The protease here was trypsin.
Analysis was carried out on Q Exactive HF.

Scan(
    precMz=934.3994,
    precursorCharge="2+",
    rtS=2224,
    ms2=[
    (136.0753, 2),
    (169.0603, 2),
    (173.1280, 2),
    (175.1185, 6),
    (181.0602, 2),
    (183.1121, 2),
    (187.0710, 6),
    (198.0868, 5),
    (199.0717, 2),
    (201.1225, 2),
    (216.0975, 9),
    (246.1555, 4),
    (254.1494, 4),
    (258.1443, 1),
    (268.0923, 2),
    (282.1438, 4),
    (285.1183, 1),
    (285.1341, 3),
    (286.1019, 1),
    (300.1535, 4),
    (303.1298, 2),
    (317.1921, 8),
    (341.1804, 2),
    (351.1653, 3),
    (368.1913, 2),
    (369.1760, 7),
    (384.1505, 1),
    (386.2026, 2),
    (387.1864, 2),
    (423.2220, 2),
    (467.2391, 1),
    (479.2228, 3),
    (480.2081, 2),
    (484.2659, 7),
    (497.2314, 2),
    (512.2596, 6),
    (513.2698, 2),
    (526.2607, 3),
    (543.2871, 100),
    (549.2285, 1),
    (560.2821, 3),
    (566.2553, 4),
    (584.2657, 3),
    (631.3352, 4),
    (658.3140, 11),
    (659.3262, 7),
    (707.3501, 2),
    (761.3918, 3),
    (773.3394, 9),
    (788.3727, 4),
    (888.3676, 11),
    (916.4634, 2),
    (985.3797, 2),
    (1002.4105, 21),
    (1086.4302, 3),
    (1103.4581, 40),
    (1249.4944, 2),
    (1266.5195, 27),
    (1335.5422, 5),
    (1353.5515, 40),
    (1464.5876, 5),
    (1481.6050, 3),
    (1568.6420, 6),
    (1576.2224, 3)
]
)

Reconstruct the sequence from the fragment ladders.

Precursor m/z = 934.3994, charge = 2+, neutral mass = 1866.784 Da.

y series, C-terminal residue first, counted from water plus a proton (19.018):
y1 175.1185: +156.1007 = R
y2 246.1555: +71.0370 = A
y3 317.1921: +71.0366 = A
y5 543.2871: +226.0950 = a gap that could be E + P
y6 658.3140: +115.0269 = D
y7 773.3394: +115.0254 = D
y8 888.3676: +115.0282 = D
y9 1002.4105: +114.0429 = N
y10 1103.4581: +101.0476 = T
y11 1266.5195: +163.0614 = Y
y12 1353.5515: +87.0320 = S
y13 1481.6050: +128.0535 = Q
y14 1568.6420: +87.0370 = S
From the end of the y ladder to the whole peptide (MH+): 299.15 = a gap that could be L/I + W

Stepping through the b ions from the N-terminus, beginning from a proton (1.007):
b(n) 187.0710: +186.0637 = a gap that could be W, or A + D, or E + G
b(n) 300.1535: +113.0825 = L/I
b(n) 387.1864: +87.0329 = S

Reading, N- to C-terminus: <186.0637>LSQSYTNDDD<226.0950>AAR (unresolved stretches are given as masses). Mass does not tell L from I, so L stands for either.

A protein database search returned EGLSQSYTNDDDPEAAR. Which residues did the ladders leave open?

Gap 186.0637 -> EG (186.064)
Gap 226.0950 -> PE (226.095)
Peptide mass: 1866.787 Da (calculated).

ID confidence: 99%
Annotation: 175.1185 y(1)+; 246.1555 y(2)+; 317.1921 y(3)+; 543.2871 y(5)+; 658.3140 y(6)+; 773.3394 y(7)+; 888.3676 y(8)+; 1002.4105 y(9)+; 1103.4581 y(10)+; 1266.5195 y(11)+; 1353.5515 y(12)+; 1481.6050 y(13)+; 1568.6420 y(14)+; 187.0710 b(2)+; 300.1535 b(3)+; 387.1864 b(4)+; 526.2607 y(5)-NH3+; 985.3797 y(9)-NH3+; 1086.4302 y(10)-NH3+; 1249.4944 y(11)-NH3+; 1335.5422 y(12)-H2O+; 1464.5876 y(13)-NH3+; 169.0603 b(2)-H2O+; 282.1438 b(3)-H2O+; 369.1760 b(4)-H2O+; 497.2314 b(5)-H2O+; 584.2657 b(6)-H2O+; 173.1280 int LS-CO; 183.1121 int LS-H2O; 198.0868 int SQ-H2O; 201.1225 int LS; 216.0975 int SQ; 258.1443 int GLS; 285.1183 int SQS-H2O; 303.1298 int SQS; 386.2026 int GLSQ; 480.2081 int QSYT; 136.0753 imm Y